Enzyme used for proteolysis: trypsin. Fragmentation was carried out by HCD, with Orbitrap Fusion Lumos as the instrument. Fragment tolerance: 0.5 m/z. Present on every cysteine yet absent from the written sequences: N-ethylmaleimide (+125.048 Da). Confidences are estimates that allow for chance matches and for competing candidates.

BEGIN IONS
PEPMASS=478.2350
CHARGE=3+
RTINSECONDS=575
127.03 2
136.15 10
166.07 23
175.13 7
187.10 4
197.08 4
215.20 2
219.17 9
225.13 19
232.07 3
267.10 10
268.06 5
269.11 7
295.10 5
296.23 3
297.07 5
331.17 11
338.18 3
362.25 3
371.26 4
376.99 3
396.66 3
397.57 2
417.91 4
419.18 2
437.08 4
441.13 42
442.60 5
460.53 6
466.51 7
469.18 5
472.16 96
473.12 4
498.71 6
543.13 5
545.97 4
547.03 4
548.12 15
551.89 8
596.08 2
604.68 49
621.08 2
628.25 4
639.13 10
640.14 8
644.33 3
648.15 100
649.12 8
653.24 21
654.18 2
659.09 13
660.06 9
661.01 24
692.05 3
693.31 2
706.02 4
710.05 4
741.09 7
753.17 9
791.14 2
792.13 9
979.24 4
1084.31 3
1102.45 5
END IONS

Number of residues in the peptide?
Peptide length = 12 residues.

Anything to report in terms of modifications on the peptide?
No modifications to list.

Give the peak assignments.
175.13,y1
331.17,y2
166.07,y2 2+
441.13,y7 2+
498.71,y8 2+
548.12,y9 2+
604.68,y10 2+
648.15,y11 2+
225.13,b2
338.18,b3
219.17,b4 2+
639.13,b6
1102.45,b10
551.89,b10 2+
419.18,b4-H2O
197.08,a2
472.16,precursor-H2O 3+
136.15,Y immonium

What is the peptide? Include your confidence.
HSLVDSAYNDRR
Est. probability: 0.99

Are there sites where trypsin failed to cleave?
1 in total, after R11.

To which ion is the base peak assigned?
The signal at m/z 648.15 corresponds to y11 2+, namely the last 11 residues (SLVDSAYNDRR), charge 2+.

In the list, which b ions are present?
b2, b3, b4, b6 and b10.

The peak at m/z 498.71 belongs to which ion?
The m/z 498.71 peak is y8 2+, meaning the last 8 residues (DSAYNDRR), charge 2+.